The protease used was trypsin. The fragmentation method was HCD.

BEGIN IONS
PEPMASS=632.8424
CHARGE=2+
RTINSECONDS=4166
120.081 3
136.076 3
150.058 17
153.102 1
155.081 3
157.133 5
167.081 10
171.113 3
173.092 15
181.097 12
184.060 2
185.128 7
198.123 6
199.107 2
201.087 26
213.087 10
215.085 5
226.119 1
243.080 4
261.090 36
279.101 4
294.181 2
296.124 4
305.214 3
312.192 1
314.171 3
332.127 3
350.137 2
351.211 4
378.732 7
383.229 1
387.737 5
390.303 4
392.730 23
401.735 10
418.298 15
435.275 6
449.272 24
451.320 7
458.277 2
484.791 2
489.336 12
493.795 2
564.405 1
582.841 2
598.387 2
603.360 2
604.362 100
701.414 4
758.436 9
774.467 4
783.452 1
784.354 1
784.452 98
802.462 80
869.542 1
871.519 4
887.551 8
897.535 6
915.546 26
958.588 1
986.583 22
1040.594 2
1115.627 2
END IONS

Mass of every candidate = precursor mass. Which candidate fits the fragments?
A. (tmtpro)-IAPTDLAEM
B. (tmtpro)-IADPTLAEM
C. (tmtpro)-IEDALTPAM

The answer is (tmtpro)-IADPTLAEM, option B. Match counts for b and y ions: 9 for A, 11 for B and 3 for C.

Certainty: 0.99
Peaks accounted for: 150.058 (y1); 157.133 (internal-LA-CO); 171.113 (internal-PT-CO); 173.092 (internal-AE-CO); 181.097 (internal-PT-H2O); 185.128 (internal-LA); 199.107 (internal-PT); 201.087 (internal-AE); 213.087 (internal-DP); 261.090 (y2-H2O); 279.101 (y2); 294.181 (internal-PTL-H2O); 305.214 (cleaved tag); 312.192 (internal-PTL); 314.171 (internal-LAE); 332.127 (y3-H2O); 350.137 (y3); 383.229 (internal-PTLA); 390.303 (a1); 418.298 (b1); 489.336 (b2); 604.362 (b3); 701.414 (b4); 774.467 (a5); 784.452 (b5-H2O); 802.462 (b5); 887.551 (a6); 897.535 (b6-H2O); 915.546 (b6); 958.588 (a7); 986.583 (b7); 1115.627 (b8)